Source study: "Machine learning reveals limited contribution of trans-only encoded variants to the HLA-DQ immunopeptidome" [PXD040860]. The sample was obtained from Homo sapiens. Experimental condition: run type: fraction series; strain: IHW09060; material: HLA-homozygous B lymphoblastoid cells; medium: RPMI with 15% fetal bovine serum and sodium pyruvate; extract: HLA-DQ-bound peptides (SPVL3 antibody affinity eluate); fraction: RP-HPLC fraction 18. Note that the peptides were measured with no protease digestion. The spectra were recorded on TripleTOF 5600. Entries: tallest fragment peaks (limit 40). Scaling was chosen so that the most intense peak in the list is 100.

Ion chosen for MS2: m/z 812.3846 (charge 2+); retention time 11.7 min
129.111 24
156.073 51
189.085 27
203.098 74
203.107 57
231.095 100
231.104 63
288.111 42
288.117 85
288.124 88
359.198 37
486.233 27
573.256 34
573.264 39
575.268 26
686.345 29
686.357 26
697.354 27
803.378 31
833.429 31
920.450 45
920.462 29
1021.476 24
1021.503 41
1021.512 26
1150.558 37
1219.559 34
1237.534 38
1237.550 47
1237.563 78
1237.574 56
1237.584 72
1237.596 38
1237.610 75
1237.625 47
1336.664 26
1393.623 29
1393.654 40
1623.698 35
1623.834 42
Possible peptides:
1. TEGVSETSFLSKSDH (firm, 99%)
Mods: none
Monoisotopic mass: 1622.7424 Da
Precursor error: +7.5 ppm
Intensity explained: 44%
Cleavages seen: 11 of 14
Neutral mass: 1622.755 Da
Residues whose order the peaks leave open: T1-E2, K12-D14
Fragment annotation: y_1 = 156.073 | internal TS = 189.085 | a_2 = 203.107 | b_2 = 231.095 | b_3 = 288.117 | y_4 = 486.233 | y_5 = 573.264 | y_6 = 686.345 | y_13^2 = 697.354 | precursor-H2O^2 = 803.378 | y_7 = 833.429 | y_8 = 920.450 | y_9 = 1021.503 | y_10 = 1150.558 | y_11-H2O = 1219.559 | y_11 = 1237.574 | y_12 = 1336.664 | y_13 = 1393.654